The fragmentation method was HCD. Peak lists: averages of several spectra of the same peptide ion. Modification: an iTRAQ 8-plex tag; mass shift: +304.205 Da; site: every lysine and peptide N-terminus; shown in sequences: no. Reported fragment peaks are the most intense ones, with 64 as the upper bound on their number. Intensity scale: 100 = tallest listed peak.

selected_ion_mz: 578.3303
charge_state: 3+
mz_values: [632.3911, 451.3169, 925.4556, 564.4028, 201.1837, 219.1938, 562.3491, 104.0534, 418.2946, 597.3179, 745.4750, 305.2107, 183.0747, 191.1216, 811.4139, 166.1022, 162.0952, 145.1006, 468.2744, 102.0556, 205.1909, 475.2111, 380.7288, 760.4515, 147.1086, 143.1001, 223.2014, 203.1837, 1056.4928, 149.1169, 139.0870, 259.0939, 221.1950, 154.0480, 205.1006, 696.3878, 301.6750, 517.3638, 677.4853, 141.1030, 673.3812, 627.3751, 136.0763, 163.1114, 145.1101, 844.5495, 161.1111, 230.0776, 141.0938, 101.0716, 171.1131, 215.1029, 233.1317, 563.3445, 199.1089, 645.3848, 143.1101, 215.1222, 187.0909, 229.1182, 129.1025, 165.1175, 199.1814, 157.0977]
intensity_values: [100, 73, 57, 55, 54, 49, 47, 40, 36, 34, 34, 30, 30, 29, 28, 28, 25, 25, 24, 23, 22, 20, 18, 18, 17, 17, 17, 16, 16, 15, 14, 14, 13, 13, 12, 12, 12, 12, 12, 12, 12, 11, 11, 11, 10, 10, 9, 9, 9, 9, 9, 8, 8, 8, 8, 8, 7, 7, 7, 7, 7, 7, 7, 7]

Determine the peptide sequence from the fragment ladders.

Neutral precursor mass: 1731.969 Da, from m/z 578.3303 at charge 3+.

Series: y; read from: C-terminus; start: water plus a proton (19.018):
y1 451.3169: +432.2991 = K(+304.21)
y2 564.4028: +113.0859 = L/I
y3 677.4853: +113.0825 = L/I
Final y -> MH+: 1055.49 = an unassigned stretch

b series, read from the N-terminus, starting from a proton (1.007):
b1 468.2744: +467.2671 = Y with the terminal +304.21
b2 597.3179: +129.0435 = E
b3 696.3878: +99.0699 = V
b4 811.4139: +115.0261 = tentatively D
b5 925.4556: +114.0417 = N
b6 1056.4928: +131.0372 = M
Subtracting water and the last b ion from MH+: 658.47 = an unassigned stretch

Sequence with mass gaps: YEV{115.0261}NMLLK. Each L may be isoleucine.

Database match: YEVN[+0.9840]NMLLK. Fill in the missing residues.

115.0261 = N[+0.9840] (calculated 115.027)
The whole peptide comes to 1731.969 Da, against 1731.969 measured.

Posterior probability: 0.90
Other contenders: YEVNN[+0.9840]MLLK - 0.10
Interpreted peaks, assuming the first:
imm. E 102.0556
imm. M 104.0534
imm. Y 136.0763
cleaved tag 305.2107
y1+ 451.3169
b1+ 468.2744
y2+ 564.4028
b2+ 597.3179
y3+ 677.4853
b3+ 696.3878
b4+ 811.4139
b5+ 925.4556
b6+ 1056.4928